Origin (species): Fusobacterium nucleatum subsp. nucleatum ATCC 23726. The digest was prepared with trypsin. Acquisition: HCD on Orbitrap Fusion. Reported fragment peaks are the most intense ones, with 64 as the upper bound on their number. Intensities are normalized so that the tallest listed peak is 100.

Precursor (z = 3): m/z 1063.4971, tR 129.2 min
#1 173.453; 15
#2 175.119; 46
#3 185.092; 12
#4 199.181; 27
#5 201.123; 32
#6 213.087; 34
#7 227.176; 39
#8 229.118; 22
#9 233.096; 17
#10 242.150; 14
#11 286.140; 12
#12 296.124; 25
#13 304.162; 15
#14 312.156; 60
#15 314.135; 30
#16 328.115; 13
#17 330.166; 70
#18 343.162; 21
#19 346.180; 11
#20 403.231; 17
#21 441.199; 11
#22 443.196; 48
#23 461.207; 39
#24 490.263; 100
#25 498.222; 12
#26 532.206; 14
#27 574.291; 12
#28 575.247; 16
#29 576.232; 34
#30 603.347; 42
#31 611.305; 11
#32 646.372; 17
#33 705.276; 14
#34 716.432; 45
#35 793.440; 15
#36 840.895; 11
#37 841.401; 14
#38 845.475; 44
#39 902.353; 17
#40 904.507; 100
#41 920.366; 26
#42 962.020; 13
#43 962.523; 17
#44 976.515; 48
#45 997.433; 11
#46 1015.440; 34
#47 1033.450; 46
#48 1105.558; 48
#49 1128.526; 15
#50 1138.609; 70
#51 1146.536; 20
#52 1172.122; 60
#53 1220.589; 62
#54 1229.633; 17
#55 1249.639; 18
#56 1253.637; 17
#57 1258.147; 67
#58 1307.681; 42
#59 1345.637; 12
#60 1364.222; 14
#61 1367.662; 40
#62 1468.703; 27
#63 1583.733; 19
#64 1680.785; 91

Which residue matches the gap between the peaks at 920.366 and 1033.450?
The separation is 113.084, consistent with leucine or isoleucine (L/I) at residue mass 113.084.

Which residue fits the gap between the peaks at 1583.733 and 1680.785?
With a residue mass of 97.053, proline (P) matches the gap of 97.052.

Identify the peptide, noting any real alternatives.
TGTEFGPDDLIQAYPDTFDEMELISVER
Assignment confidence: 99%

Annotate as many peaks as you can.
175.119 [y1], 185.092 [internal PD-CO], 199.181 [internal LI-CO], 201.123 [internal IS], 213.087 [internal PD], 227.176 [internal LI], 229.118 [internal DL], 242.150 [internal IQ], 296.124 [internal PDT-H2O], 304.162 [y2], 314.135 [internal PDT], 328.115 [internal PDD], 403.231 [y3], 441.199 [internal PDDL], 461.207 [internal PDTF], 490.263 [y4], 575.247 [b6-H2O], 576.232 [internal PDTFD], 603.347 [y5], 705.276 [internal PDTFDE], 716.432 [y6], 840.895 [y14++], 841.401 [y14++ isotope], 845.475 [y7], 902.353 [b9-H2O], 920.366 [b9], 976.515 [y8], 1015.440 [b10-H2O], 1033.450 [b10], 1105.558 [y9], 1128.526 [b11-H2O], 1146.536 [b11], 1220.589 [y10], 1345.637 [b13], 1367.662 [y11], 1468.703 [y12], 1583.733 [y13], 1680.785 [y14]

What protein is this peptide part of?
arginase (cad, D5RE99), residues 516 to 543.

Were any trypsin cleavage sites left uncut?
No, none.

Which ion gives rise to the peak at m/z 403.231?
The peak at m/z 403.231 is the ion y3, which here means the last 3 residues (VER), charge 1+.

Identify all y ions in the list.
y1, y2, y3, y4, y5, y6, y7, y8, y9, y10, y11, y12, y13 and y14.